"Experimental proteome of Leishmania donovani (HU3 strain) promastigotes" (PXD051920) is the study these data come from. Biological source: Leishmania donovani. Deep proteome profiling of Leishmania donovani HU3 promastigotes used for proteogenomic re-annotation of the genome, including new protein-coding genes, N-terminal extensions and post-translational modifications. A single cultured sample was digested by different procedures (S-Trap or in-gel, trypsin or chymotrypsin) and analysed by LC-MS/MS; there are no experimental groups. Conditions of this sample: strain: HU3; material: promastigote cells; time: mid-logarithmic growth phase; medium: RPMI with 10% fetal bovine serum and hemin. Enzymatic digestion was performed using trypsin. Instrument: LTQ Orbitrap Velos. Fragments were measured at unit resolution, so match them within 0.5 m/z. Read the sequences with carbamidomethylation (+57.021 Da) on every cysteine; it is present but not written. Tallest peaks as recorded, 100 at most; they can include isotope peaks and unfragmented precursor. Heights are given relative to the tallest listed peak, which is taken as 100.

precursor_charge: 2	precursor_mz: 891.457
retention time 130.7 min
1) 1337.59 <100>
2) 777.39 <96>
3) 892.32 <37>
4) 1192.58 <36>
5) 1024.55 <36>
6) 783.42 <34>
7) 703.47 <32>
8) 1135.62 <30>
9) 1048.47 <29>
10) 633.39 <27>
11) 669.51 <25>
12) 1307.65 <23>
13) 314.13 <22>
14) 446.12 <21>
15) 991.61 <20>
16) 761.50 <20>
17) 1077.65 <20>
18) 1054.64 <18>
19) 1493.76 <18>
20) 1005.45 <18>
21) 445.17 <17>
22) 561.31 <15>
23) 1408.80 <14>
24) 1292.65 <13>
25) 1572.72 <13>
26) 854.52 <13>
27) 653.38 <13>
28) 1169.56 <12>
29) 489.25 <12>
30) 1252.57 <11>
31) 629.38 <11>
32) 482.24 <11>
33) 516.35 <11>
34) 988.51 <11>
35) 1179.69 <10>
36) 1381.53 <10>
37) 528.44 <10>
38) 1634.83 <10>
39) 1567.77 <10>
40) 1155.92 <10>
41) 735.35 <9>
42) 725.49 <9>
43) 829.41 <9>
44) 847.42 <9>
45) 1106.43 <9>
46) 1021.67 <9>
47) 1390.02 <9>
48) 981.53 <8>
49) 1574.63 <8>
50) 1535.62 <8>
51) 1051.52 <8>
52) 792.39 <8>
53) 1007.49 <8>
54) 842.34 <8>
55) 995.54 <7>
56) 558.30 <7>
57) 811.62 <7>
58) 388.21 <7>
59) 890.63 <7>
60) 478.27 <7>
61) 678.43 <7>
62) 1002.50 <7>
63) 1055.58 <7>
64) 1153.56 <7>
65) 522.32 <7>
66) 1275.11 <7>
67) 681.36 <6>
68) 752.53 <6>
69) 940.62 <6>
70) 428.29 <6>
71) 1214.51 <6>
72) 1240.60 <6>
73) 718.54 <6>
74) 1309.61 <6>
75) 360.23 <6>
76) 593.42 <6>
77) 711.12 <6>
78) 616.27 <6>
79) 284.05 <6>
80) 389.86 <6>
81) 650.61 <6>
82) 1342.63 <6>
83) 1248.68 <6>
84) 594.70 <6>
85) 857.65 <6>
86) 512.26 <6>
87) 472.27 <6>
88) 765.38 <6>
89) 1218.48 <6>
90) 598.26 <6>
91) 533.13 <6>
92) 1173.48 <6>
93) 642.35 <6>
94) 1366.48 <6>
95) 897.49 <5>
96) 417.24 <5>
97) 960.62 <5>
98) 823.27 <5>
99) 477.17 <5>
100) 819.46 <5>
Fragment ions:
y3 +VNR 388.21
y4 +T 489.25
y6 +SG 633.39
y7 +Q 761.50
y9 +VM 991.61
y10 +G 1048.47
y11 +S 1135.62
y12 +G 1192.58
y13 +N[+0.9840] 1307.65
y14 +T 1408.80
y16 +LL 1634.83
b10 1021.67
b15 1493.76
y4-NH3 472.27
y5-H2O 528.44
y6-NH3 616.27
b6-H2O 629.38
b12-H2O 1218.48
Hits:
- FLLTN[+0.9840]GSGVMQSGTVNR 0.98
Share of listed intensity explained: 23% | Bond coverage: 12 of 16 | Species: Leishmania donovani | Precursor neutral mass: 1780.899 Da | Order not shown by the fragments: V9-M10, S12-G13, N16-R17